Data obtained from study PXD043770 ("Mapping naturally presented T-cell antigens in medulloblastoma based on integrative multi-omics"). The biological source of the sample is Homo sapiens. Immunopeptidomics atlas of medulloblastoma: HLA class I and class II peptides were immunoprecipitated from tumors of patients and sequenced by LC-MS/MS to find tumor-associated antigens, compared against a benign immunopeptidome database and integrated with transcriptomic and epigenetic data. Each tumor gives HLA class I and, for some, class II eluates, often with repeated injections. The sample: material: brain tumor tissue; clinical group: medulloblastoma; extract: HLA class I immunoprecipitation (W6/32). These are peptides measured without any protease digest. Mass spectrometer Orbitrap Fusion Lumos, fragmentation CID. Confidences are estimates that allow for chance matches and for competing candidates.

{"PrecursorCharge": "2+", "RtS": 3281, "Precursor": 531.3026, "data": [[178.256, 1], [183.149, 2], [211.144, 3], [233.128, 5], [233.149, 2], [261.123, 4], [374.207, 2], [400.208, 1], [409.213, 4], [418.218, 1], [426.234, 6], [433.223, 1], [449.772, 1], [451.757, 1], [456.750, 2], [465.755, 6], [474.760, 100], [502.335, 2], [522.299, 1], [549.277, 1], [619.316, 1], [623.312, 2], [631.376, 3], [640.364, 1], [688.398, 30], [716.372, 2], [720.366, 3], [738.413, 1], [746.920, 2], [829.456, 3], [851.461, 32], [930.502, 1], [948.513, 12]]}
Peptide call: IPYGERITL, 99%
Mods: none
Chemical formula: C49H80N12O14
Precursor mass error: -1.0 ppm
Bonds covered: 8 of 8
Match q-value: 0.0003
Taxon: Homo sapiens
Fragment ions:
a_2 183.15
b_2 211.14
internal-PY-CO 233.13
y_2 233.15
internal-PY 261.12
b_3 374.21
y_7²⁺ 426.23
b_8-H2O²⁺ 456.75
b_8²⁺ 465.76
y_8²⁺ 474.76
y_4 502.34
precursor-H2O²⁺ 522.30
y_5 631.38
y_6 688.40
b_6 716.37
b_7 829.46
y_7 851.46
b_8 930.50
y_8 948.51